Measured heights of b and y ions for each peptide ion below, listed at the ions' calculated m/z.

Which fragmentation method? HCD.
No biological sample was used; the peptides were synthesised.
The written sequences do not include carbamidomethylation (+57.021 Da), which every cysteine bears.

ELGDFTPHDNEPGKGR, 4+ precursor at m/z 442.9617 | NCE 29
175.119 / 0.02 y1; 232.140 / 0.03 y2; 243.134 / 0.02 b2; 257.658 / 0.25 y5²⁺; 337.165 / 0.12 y9³⁺; 360.235 / 0.01 y3;
369.516 / 0.37 y10³⁺; 379.201 / 0.03 y7²⁺; 403.199 / 0.09 y11³⁺; 417.257 / 0.08 y4; 436.715 / 0.06 y8²⁺; 452.221 / 0.08 y12³⁺;
490.564 / 0.05 y13³⁺; 505.244 / 0.40 y9²⁺; 509.571 / 0.17 y14³⁺; 514.310 / 0.25 y5; 553.771 / 1.00 y10²⁺; 604.294 / 0.16 y11²⁺;
643.352 / 0.02 y6; 677.829 / 0.08 y12²⁺; 757.395 / 0.06 y7; 763.853 / 0.01 y14²⁺; 872.422 / 0.11 y8; 1009.481 / 0.02 y9

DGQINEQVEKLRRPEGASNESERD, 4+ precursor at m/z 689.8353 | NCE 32
173.056 / 0.12 b2; 290.146 / 0.03 y2; 301.114 / 0.32 b3; 414.198 / 0.03 b4; 506.221 / 0.04 y4; 581.963 / 0.04 y15³⁺;
624.977 / 0.01 y16³⁺; 635.263 / 0.02 y5; 658.000 / 0.04 y17³⁺; 700.686 / 0.13 y18³⁺; 743.700 / 0.27 y19³⁺; 781.714 / 1.00 y20³⁺;
808.393 / 0.02 y14²⁺; 819.409 / 0.65 y21³⁺; 823.065 / 0.04 b22³⁺; 862.095 / 0.05 y22³⁺; 872.440 / 0.01 y15²⁺; 881.102 / 0.08 y23³⁺

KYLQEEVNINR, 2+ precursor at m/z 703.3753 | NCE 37
175.119 / 0.38 y1; 289.162 / 0.08 y2; 292.166 / 0.12 b2; 402.246 / 0.08 y3; 405.250 / 0.08 b3; 516.289 / 0.24 y4;
615.357 / 0.36 y5; 744.400 / 0.37 y6; 873.442 / 0.63 y7; 890.462 / 0.03 b7; 1001.501 / 0.71 y8; 1114.585 / 1.00 y9;
1277.648 / 0.57 y10

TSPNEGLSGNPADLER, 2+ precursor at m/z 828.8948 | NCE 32
175.119 / 0.14 y1; 189.087 / 0.05 b2; 304.162 / 0.07 y2; 400.183 / 0.02 b4; 417.246 / 0.33 y3; 529.225 / 0.04 b5;
532.273 / 0.10 y4; 586.247 / 0.02 b6; 603.310 / 0.03 y5; 686.329 / 0.02 y13²⁺; 699.331 / 0.03 b7; 700.362 / 0.72 y6;
734.855 / 0.78 y14²⁺; 778.371 / 0.03 y15²⁺; 814.405 / 0.13 y7; 871.427 / 0.48 y8; 958.459 / 1.00 y9; 1071.543 / 0.20 y10;
1128.564 / 0.59 y11; 1257.607 / 0.24 y12; 1371.650 / 0.12 y13; 1468.703 / 0.06 y14

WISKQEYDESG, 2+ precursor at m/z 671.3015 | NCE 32
163.071 / 1.00 y2; 292.114 / 0.06 y3; 300.171 / 0.40 b2; 387.203 / 0.10 b3; 407.141 / 0.05 y4; 515.298 / 0.04 b4;
525.748 / 0.06 b8²⁺; 570.204 / 0.03 y5; 590.269 / 0.03 b9²⁺; 643.356 / 0.12 b5; 699.247 / 0.03 y6; 772.399 / 0.19 b6;
827.305 / 0.05 y7; 935.462 / 0.09 b7; 955.400 / 0.07 y8; 1042.432 / 0.53 y9; 1050.489 / 0.17 b8; 1155.516 / 0.09 y10;
1179.532 / 0.08 b9

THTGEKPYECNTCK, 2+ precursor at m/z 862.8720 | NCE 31
147.113 / 0.03 y1; 239.114 / 1.00 b2; 307.143 / 0.26 y2; 340.162 / 0.31 b3; 397.183 / 0.05 b4; 408.191 / 0.09 y3;
522.234 / 0.06 y4; 526.226 / 0.24 b5; 654.321 / 0.27 b6; 682.265 / 0.18 y5; 693.295 / 0.03 y11²⁺; 709.804 / 0.04 b12²⁺;
743.819 / 0.28 y12²⁺; 789.819 / 0.04 b13²⁺; 811.307 / 0.09 y6; 812.348 / 0.15 y13²⁺; 914.437 / 0.05 b8; 1043.479 / 0.07 b9;
1071.423 / 0.75 y8; 1199.518 / 0.13 y9; 1203.510 / 0.03 b10; 1317.553 / 0.04 b11; 1385.582 / 0.26 y11; 1418.600 / 0.05 b12;
1486.630 / 0.28 y12